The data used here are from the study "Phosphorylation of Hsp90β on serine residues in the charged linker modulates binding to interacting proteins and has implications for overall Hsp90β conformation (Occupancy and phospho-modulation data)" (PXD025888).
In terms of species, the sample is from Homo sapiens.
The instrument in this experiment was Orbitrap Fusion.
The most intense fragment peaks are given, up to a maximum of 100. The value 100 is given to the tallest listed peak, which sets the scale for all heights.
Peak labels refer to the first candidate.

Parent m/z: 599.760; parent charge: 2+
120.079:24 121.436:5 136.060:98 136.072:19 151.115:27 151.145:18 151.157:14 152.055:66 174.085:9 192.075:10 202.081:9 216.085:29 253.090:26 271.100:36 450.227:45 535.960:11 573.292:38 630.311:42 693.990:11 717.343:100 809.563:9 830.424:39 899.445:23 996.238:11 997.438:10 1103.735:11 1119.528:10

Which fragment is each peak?
immonium F: 120.079
a2: 174.085
b2: 202.081
b3-H3PO4: 271.100
y9-H3PO4²⁺: 450.227
y5: 573.292
y6: 630.311
y7: 717.343
y8: 830.424
y9-H3PO4: 899.445

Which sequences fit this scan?
#1 NSS[Phospho]ISGPFGSR[Label:13C(6)15N(4)] | fairly high

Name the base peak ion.
The peak at m/z 717.343 is the ion y7, which here means the last 7 residues (SGPFGSR), charge 1+.

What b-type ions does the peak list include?
b2.

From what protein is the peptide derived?
Periodic tryptophan protein 1 homolog (PWP1, Q13610), residues 483 to 493.

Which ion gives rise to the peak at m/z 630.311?
The ion y6 gives the peak at m/z 630.311; it corresponds to the last 6 residues (GPFGSR), charge 1+.